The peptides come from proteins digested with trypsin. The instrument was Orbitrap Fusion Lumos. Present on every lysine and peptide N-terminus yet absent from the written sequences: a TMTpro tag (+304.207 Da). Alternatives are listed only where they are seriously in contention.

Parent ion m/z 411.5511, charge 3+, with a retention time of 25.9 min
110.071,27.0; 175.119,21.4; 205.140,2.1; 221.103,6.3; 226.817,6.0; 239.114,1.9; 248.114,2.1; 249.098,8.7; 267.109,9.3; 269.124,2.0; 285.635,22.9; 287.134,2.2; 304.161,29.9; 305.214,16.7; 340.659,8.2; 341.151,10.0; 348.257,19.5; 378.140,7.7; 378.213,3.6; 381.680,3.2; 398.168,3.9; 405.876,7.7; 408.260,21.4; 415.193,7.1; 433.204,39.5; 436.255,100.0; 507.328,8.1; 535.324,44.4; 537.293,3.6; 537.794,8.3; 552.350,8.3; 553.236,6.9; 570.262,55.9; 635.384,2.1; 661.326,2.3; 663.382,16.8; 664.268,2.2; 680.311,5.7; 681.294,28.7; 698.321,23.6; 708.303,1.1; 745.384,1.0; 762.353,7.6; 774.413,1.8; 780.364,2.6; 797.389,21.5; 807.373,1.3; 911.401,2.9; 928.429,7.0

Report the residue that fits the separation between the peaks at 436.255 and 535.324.
Spacing 99.069 -> valine (V), residue mass 99.068.

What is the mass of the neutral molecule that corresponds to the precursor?
Subtract 1.00728 from the m/z and multiply the result by 3: 1231.631 Da.

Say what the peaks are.
175.119 (y1) | 304.161 (y2) | 433.204 (y3) | 570.262 (y4) | 285.635 (y4²⁺) | 698.321 (y5) | 797.389 (y6) | 436.255 (b1) | 535.324 (b2) | 663.382 (b3) | 287.134 (y2-NH3) | 415.193 (y3-H2O) | 553.236 (y4-NH3) | 680.311 (y5-H2O) | 681.294 (y5-NH3) | 340.659 (y5-H2O²⁺) | 341.151 (y5-NH3²⁺) | 780.364 (y6-NH3) | 408.260 (a1) | 507.328 (a2) | 635.384 (a3) | 405.876 (parent-NH3³⁺) | 239.114 (int(HE-CO)) | 249.098 (int(HE-H2O)) | 267.109 (int(HE)) | 110.071 (H immonium) | 305.214 (cleaved tag)

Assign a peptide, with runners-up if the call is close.
MVQHEER - very strong, 99%